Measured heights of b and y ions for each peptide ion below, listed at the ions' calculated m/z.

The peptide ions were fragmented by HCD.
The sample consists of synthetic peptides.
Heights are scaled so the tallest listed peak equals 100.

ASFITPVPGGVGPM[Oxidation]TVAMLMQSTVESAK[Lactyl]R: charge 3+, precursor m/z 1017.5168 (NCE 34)
```
(1208.594 100) [y10]
(949.495 98) [y8]
(1077.553 94) [y9]
(175.119 81) [y1]
(533.304 71) [y4]
(662.347 64) [y5]
(862.463 56) [y7]
(1321.678 53) [y11]
(1523.756 47) [y13]
(520.277 47) [b5]
(761.415 44) [y6]
(716.398 41) [b7]
(306.145 41) [b3]
(375.235 41) [y2]
(1452.719 35) [y12]
(419.229 30) [b4]
(381.211 22) [y6(2+)]
(446.272 20) [y3]
(1168.076 19) [y22(2+)]
```

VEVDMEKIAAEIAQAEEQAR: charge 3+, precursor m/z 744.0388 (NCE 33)
```
(703.337 100) [y6]
(632.300 78) [y5]
(831.392 48) [b7]
(831.396 48) [y7]
(175.119 44) [y1]
(503.257 36) [y4]
(374.215 23) [y3]
(229.118 21) [b2]
(246.156 16) [y2]
```

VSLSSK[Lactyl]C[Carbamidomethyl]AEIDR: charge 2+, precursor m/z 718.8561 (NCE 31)
```
(187.108 100) [b2]
(175.119 96) [y1]
(603.310 80) [y5]
(290.146 62) [y2]
(403.230 59) [y3]
(532.273 42) [y4]
(387.224 22) [b4]
(300.192 17) [b3]
(674.372 8) [b6]
(474.256 6) [b5]
(963.456 3) [y7]
(834.403 2) [b7]
(517.745 2) [b9(2+)]
(1050.488 1) [y8]
(1034.482 1) [b9]
```

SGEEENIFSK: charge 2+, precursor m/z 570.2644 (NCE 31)
```
(147.113 100) [y1]
(381.213 97) [y3]
(145.061 85) [b2]
(866.425 75) [y7]
(274.103 74) [b3]
(737.383 67) [y6]
(234.145 56) [y2]
(608.340 24) [y5]
(498.238 12) [y8(2+)]
(403.146 12) [b4]
(369.195 12) [y6(2+)]
(995.468 11) [y8]
(433.716 9) [y7(2+)]
(1052.490 9) [y9]
(759.316 4) [b7]
(993.416 1) [b9]
(646.231 1) [b6]
(532.189 1) [b5]
```

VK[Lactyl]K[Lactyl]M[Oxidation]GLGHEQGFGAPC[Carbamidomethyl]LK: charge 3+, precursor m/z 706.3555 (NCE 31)
```
(300.192 100) [b2]
(147.113 30) [y1]
(849.419 24) [b15(2+)]
(500.308 19) [b3]
(849.429 13) [y8]
(800.893 12) [b14(2+)]
(260.197 12) [y2]
(736.864 12) [b12(2+)]
(647.343 9) [b4]
(650.809 7) [y12(2+)]
(645.339 5) [y6]
(929.435 5) [b16(2+)]
(506.268 5) [b8(2+)]
(704.365 4) [b5]
(570.790 4) [b9(2+)]
(1300.610 4) [y12]
(1011.529 3) [b8]
(765.375 3) [b13(2+)]
(874.470 3) [b7]
(634.819 2) [b10(2+)]
(817.449 2) [b6]
(437.739 1) [b7(2+)]
(420.228 1) [y3]
(985.977 1) [b17(2+)]
```

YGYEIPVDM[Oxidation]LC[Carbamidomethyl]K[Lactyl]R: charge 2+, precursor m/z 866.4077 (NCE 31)
```
(513.198 100) [b4]
(384.155 90) [b3]
(221.092 60) [b2]
(175.119 34) [y1]
(626.282 28) [b5]
(375.235 12) [y2]
(723.335 10) [b6]
(1219.617 7) [y9]
(779.352 7) [b12(2+)]
(535.266 6) [y3]
(795.385 4) [y5]
(937.430 3) [b8]
(1084.466 2) [b9]
(674.834 2) [y10(2+)]
(1568.745 1) [y12]
```

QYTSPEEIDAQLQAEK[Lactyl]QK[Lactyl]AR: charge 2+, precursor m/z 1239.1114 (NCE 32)
```
(446.272 100) [y3]
(175.119 41) [y1]
(1102.585 26) [y8]
(1529.792 24) [y12]
(974.527 21) [y7]
(1215.669 20) [y9]
(999.511 20) [y16(2+)]
(246.156 15) [y2]
(1414.765 14) [y11]
(952.450 13) [b16(2+)]
(1642.876 12) [y13]
(1343.728 12) [y10]
(574.331 11) [y4]
(774.447 9) [y5]
(393.177 8) [b3]
(903.489 8) [y6]
(480.209 6) [b4]
(706.304 5) [b6]
(1262.554 5) [b11]
(292.129 2) [b2]
```

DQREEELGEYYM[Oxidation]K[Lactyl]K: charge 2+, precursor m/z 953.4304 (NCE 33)
```
(347.229 100) [y2]
(1086.470 68) [b9]
(1249.533 48) [b10]
(147.113 42) [y1]
(895.917 33) [y13(2+)]
(494.264 30) [y3]
(1412.596 28) [b11]
(787.322 24) [b6]
(900.406 19) [b7]
(957.427 18) [b8]
(400.194 15) [b3]
(244.093 13) [b2]
(820.391 13) [y5]
(657.328 11) [y4]
(1006.455 10) [y7]
(658.279 8) [b5]
```

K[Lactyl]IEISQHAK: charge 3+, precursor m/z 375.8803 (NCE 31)
```
(570.299 100) [y5]
(355.209 61) [y3]
(443.250 56) [b3]
(314.207 47) [b2]
(147.113 39) [y1]
(683.383 34) [y6]
(218.150 33) [y2]
(285.653 32) [y5(2+)]
(406.717 23) [y7(2+)]
(463.259 21) [y8(2+)]
(812.426 19) [y7]
(178.108 15) [y3(2+)]
(342.195 15) [y6(2+)]
(483.267 15) [y4]
(556.334 12) [b4]
(454.745 8) [b7(2+)]
(242.137 6) [y4(2+)]
(490.264 5) [b8(2+)]
(643.366 5) [b5]
(386.216 3) [b6(2+)]
(771.425 2) [b6]
(222.129 1) [b3(2+)]
```

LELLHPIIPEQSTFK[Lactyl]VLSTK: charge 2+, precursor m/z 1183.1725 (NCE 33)
```
(1436.763 100) [y12]
(606.361 84) [b5]
(1759.984 76) [y15]
(356.218 66) [b3]
(929.582 61) [b8]
(243.134 51) [b2]
(816.498 29) [b7]
(448.277 27) [y4]
(335.193 27) [y3]
(747.461 17) [y6]
(547.345 17) [y5]
(1549.847 15) [y13]
(894.529 15) [y7]
(703.414 15) [b6]
(949.025 12) [y16(2+)]
(1618.884 12) [b14]
(248.160 11) [y2]
(147.113 10) [y1]
(1082.609 10) [y9]
(1210.668 10) [y10]
(469.302 9) [b4]
(1283.736 7) [b11]
(995.577 7) [y8]
(1155.677 5) [b10]
```